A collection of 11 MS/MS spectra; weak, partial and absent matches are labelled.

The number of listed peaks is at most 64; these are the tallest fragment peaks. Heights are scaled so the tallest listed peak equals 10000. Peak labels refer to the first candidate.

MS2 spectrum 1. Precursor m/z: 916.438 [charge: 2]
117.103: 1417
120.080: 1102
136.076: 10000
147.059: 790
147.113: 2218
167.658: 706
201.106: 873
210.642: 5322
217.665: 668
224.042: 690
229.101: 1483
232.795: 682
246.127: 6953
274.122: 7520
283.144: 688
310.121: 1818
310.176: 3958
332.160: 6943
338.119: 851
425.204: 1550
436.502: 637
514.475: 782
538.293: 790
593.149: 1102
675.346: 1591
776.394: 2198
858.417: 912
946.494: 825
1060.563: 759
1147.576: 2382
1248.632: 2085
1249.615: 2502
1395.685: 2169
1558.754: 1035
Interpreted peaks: y1 147.113; y2 310.176; y3 425.204; y4 538.293; y5 675.346; y6 776.394; y8 946.494; y10 1147.576; y11 1248.632; y12 1395.685; y13 1558.754; b2 274.122; a2 246.127; int(C[+71.0371]Y-CO) 310.121; int(C[+71.0371]Y) 338.119; Imm-F 120.080; Imm-Y 136.076
First choice: VC[+71.0371]YFTSNGITHIDYK
Certainty: very likely, 90%
From protein: Small ribosomal subunit protein bS18 (rpsR, P21475)

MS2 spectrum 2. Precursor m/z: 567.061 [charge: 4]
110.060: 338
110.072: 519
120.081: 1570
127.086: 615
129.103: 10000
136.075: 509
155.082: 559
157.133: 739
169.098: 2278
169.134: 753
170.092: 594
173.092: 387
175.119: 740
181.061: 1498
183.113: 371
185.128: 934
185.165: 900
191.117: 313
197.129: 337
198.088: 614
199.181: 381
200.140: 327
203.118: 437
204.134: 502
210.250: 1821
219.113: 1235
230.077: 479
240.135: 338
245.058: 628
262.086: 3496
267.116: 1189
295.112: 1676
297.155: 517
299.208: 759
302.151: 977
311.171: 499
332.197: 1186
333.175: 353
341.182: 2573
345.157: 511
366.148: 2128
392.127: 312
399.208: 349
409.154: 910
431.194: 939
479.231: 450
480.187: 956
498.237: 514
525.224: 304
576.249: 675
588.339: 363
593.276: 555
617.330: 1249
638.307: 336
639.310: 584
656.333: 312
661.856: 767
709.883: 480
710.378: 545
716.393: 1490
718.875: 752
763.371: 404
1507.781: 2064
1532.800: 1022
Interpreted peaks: y2 204.134; y3 333.175; y6 617.330; y7 716.393; b10++ 588.339; b11++ 661.856; b12++ 718.875; y1-H2O 129.103; b12-H2O++ 709.883; b12-NH3++ 710.378; b13-NH3 1532.800
First choice: RRPRPNVAEVM[Oxidation]NIVGNIEGK
Certainty: very likely, 90%
Intensity explained: 28% | Bond coverage: 7 of 19 | From protein: Ribose-phosphate pyrophosphokinase (prs, P14193) | Residues whose order the peaks leave open: R1-V10, G15-I17, G19-K20

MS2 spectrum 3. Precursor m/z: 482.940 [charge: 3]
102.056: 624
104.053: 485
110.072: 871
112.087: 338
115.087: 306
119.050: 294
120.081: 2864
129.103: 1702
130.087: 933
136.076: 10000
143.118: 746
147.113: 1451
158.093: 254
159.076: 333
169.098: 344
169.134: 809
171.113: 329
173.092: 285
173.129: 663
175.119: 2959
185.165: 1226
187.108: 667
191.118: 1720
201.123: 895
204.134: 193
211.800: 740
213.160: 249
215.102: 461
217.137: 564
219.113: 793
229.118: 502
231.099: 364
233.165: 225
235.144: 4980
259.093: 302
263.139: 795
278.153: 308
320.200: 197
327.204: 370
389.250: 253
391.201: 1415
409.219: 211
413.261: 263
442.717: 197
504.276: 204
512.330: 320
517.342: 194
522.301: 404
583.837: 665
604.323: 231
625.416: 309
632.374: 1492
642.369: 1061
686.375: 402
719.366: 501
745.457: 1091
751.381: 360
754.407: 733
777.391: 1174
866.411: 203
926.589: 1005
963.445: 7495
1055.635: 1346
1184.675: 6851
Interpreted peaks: y1 175.119; y8 926.589; y9 1055.635; y10 1184.675; y11++ 642.369; b2 263.139; y1-NH3 158.093; y3-NH3 413.261; y4-NH3 512.330; y5-NH3 625.416; y10-H2O++ 583.837; a2 235.144; int(GI-CO) 143.118; int(GI) 171.113; int(IV-CO) 185.165; int(VE-CO) 201.123; int(IV) 213.160; int(VE) 229.118; int(EE-CO) 231.099; int(EE) 259.093; Imm-E 102.056; Imm-R-NH3 112.087; Imm-Y 136.076
First choice: YVEENGIIVVRR
Certainty: very likely, 90%
Intensity explained: 52% | Bond coverage: 5 of 11 | From protein: Lipoate-protein ligase LplJ (lplJ, O07608) | Residues whose order the peaks leave open: N5-R11

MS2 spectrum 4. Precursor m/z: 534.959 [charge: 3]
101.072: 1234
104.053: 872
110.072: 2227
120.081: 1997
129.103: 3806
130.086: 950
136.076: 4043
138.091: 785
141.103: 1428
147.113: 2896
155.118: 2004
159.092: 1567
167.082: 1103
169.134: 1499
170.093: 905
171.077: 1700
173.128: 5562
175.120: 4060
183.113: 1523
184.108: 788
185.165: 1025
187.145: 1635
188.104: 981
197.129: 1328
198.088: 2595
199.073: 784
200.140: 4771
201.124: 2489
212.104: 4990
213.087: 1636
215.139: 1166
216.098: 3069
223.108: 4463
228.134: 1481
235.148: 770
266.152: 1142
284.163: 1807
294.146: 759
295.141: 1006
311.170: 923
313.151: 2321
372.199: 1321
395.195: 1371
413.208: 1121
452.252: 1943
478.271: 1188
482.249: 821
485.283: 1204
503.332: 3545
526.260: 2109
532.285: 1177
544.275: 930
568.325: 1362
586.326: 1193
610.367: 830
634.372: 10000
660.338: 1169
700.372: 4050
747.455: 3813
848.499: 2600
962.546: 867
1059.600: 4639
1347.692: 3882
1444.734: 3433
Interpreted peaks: y1 175.120; y4 503.332; y5 634.372; y6 747.455; y7 848.499; y8 962.546; y9 1059.600; b2 216.098; b5 544.275; y3-NH3++ 200.140; b2-H2O 198.088; b2-NH3 199.073; b3-H2O 311.170; b4-NH3 413.208; b5-H2O 526.260; a1 101.072; a2 188.104; int(TNP-H2O) 295.141; int(TNP) 313.151; Imm-M 104.053
First choice: QSITNPNTIMSIKR
Certainty: near certain, 99%
Intensity explained: 38% | Bond coverage: 8 of 13 | From protein: Chaperone protein DnaK (dnaK, P17820) | Residues whose order the peaks leave open: Q1-S2, I3-N5, S11-K13

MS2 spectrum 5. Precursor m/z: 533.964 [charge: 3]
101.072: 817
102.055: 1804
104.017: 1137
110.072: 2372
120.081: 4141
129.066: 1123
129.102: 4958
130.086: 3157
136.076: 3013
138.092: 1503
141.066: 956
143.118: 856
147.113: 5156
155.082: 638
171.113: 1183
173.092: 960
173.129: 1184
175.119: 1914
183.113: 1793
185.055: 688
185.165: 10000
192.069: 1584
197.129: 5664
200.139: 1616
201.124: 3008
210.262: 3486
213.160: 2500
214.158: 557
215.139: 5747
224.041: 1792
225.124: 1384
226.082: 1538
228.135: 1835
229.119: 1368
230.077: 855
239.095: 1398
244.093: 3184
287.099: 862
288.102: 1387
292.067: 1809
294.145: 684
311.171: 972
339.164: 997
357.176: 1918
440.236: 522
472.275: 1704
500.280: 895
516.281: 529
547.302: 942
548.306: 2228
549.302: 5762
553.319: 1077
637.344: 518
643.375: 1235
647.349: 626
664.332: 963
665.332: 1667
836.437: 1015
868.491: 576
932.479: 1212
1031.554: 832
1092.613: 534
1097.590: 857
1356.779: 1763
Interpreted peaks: y1 147.113; y4 472.275; y8 932.479; y9 1031.554; y9++ 516.281; b2 213.160; y1-H2O 129.102; y1-NH3 130.086; y8-CH4SO 868.491; a2 185.165; int(ENI-H2O) 339.164; int(ENI) 357.176; Imm-E 102.055
First choice: LVENIVNAM[Oxidation]KPVEK
Certainty: very likely, 90%
Intensity explained: 29% | Bond coverage: 5 of 13 | From protein: Vegetative catalase (katA, P26901) | Residues whose order the peaks leave open: L1-V2, E3-I5, N7-K10, P11-E13

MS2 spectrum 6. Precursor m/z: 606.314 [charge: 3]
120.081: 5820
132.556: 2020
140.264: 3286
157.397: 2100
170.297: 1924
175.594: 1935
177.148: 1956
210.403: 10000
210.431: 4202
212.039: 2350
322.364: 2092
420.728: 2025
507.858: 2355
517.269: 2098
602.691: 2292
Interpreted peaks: y5 517.269; Imm-F 120.081
First choice: NAPC[+71.0371]LIFIDEIDAVGR
Certainty: toss-up, 60%
Lower-ranked matches: anything else (toss-up, 40%)

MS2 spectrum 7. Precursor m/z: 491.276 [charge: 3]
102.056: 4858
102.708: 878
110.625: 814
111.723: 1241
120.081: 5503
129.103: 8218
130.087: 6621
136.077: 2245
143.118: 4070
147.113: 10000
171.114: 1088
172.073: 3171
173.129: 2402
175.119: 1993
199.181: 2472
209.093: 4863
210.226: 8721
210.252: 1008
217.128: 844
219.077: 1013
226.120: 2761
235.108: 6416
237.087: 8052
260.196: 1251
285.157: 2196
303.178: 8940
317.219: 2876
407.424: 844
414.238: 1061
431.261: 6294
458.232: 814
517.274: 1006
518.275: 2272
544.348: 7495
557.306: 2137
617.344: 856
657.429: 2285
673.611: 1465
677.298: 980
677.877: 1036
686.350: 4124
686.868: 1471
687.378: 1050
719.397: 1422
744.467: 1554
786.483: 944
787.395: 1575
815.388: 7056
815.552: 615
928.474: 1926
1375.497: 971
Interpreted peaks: y1 147.113; y2 260.196; y3 317.219; y4 431.261; y5 544.348; y6 657.429; y7 786.483; y12++ 686.868; b2 171.114; b5 557.306; b6 686.350; b7 815.388; b8 928.474; y1-H2O 129.103; y1-NH3 130.087; y4-NH3 414.238; y12-H2O++ 677.877; a2 143.118; a7 787.395; int(ING) 285.157; Imm-E 102.056
First choice: VARTEEELINGIK
Certainty: near certain, 99%
Intensity explained: 50% | Bond coverage: 10 of 12 | From protein: Biotin carboxylase 1 (accC1, P49787) | Residues whose order the peaks leave open: R3-E5

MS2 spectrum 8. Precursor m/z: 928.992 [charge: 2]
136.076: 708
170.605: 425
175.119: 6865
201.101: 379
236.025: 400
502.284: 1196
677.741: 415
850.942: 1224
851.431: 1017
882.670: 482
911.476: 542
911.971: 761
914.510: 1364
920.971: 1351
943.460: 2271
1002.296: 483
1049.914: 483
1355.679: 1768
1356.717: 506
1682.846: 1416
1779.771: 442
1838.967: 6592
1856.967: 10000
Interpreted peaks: y1 175.119; y4 502.284; y8 914.510; y15++ 850.942; b8 943.460; b12 1355.679; b15 1682.846; parent 1856.967
First choice: RMLQEAVDALIDNGRR
Certainty: very likely, 90%
Intensity explained: 64% | Bond coverage: 4 of 15 | From protein: DNA-directed RNA polymerase subunit beta' (rpoC, P37871) | Residues whose order the peaks leave open: M2-D8, A9-D12, N13-R15

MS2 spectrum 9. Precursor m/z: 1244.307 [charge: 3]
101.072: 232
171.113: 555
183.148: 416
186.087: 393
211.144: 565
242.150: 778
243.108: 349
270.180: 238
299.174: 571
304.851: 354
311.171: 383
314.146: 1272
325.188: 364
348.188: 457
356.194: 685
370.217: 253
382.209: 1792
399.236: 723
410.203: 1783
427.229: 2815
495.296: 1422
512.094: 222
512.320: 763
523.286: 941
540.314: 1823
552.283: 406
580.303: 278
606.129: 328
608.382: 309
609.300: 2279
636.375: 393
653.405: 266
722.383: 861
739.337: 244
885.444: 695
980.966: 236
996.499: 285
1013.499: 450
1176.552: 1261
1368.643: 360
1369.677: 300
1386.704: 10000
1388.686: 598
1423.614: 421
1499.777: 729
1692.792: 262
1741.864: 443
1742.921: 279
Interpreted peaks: y3 348.188; y5 552.283; y6 609.300; y7 722.383; y8 885.444; y9 1013.499; y10 1176.552; y12 1386.704; y13 1499.777; b2 171.113; b3 242.150; b4 356.194; b5 427.229; b6 540.314; b7 653.405; y12-NH3 1369.677; b5-NH3 410.203; b6-NH3 523.286; b7-NH3 636.375; a5 399.236; a6 512.320; int(IP-CO) 183.148; int(AN) 186.087; int(IP) 211.144; int(GAN) 243.108; int(LGV) 270.180; int(NAI) 299.174; int(GANA) 314.146; int(ARAA) 370.217; Imm-Q 101.072
First choice: LGANAILGVSM[+15.9949]AC[+71.0371]ARAAADFLQIPLYQYLGGFNSK
Certainty: very likely, 90%
From protein: Enolase (eno, P37869)

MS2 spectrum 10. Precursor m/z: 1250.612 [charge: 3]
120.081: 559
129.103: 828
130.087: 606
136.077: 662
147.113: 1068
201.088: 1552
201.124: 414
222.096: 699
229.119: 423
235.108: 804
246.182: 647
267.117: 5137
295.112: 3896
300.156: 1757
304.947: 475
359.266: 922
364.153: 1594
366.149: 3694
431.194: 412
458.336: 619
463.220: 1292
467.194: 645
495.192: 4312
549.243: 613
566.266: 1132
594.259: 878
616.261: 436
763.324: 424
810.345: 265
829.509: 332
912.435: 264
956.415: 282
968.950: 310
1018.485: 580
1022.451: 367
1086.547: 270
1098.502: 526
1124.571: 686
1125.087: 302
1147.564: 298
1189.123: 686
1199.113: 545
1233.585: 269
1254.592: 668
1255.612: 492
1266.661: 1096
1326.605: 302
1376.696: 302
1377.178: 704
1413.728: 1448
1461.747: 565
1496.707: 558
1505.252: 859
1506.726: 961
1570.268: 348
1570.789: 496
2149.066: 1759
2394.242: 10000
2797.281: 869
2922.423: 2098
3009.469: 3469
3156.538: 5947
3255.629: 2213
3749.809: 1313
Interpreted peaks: y1 147.113; y2 246.182; y3 359.266; y4 458.336; y7 829.509; y11 1266.661; y12 1413.728; y20 2394.242; y23++ 1376.696; y25 2922.423; y25++ 1461.747; y26 3009.469; y26++ 1505.252; y27 3156.538; y28 3255.629; b2 295.112; b3 366.149; b4 495.192; b5 594.259; y1-H2O 129.103; y1-NH3 130.087; y20-NH3++ 1189.123; y27-NH3++ 1570.268; b7-H2O 810.345; b21-H2O++ 1233.585; b23-H2O++ 1326.605; a2 267.117; a4 467.194; a5 566.266; parent 3749.809; int(AE) 201.088; int(EV-CO) 201.124; int(EV) 229.119; int(YA) 235.108; int(AEV) 300.156; int(YAE) 364.153; int(YAEV) 463.220; Imm-F 120.081; Imm-Y 136.077
First choice: MYAEVFSGLNEDPKEHFQTIFGENHEELVLVK
Certainty: very likely, 90%
Intensity explained: 82% | Bond coverage: 15 of 31 | From protein: GTP cyclohydrolase 1 (folE, P19465) | Residues whose order the peaks leave open: M1-Y2, G8-L9, N10-D12, P13-I20, G22-H25, E26-L28

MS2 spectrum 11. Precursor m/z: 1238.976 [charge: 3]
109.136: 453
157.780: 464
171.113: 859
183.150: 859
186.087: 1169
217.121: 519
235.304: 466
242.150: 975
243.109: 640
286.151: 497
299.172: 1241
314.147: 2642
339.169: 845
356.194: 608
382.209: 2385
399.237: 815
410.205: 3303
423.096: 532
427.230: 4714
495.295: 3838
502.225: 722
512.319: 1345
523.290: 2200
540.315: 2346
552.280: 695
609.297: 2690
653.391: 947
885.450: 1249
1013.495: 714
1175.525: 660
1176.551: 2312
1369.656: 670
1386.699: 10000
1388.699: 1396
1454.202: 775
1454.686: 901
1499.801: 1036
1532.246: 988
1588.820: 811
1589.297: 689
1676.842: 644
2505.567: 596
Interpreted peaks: y5 552.280; y6 609.297; y8 885.450; y9 1013.495; y10 1176.551; y12 1386.699; b2 171.113; b3 242.150; b4 356.194; b5 427.230; b6 540.315; b7 653.391; b15 1499.801; y2-NH3 217.121; y12-NH3 1369.656; b4-NH3 339.169; b5-NH3 410.205; b6-NH3 523.290; a5 399.237; a6 512.319; int(AN) 186.087; int(GAN) 243.109; int(NAI) 299.172; int(GANA) 314.147
First choice: LGANAILGVSMAC[+71.0371]ARAAADFLQIPLYQYLGGFNSK
Certainty: very likely, 90%
From protein: Enolase (eno, P37869)

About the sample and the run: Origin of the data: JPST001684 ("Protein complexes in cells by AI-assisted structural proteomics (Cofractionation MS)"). The sample originates from Bacillus subtilis subsp. subtilis str. 168. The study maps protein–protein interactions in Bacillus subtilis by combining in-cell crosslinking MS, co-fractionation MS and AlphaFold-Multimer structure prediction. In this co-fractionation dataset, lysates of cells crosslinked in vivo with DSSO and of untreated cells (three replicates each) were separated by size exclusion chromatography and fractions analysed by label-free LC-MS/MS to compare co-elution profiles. Enzyme used for proteolysis: trypsin. Measured on Q Exactive.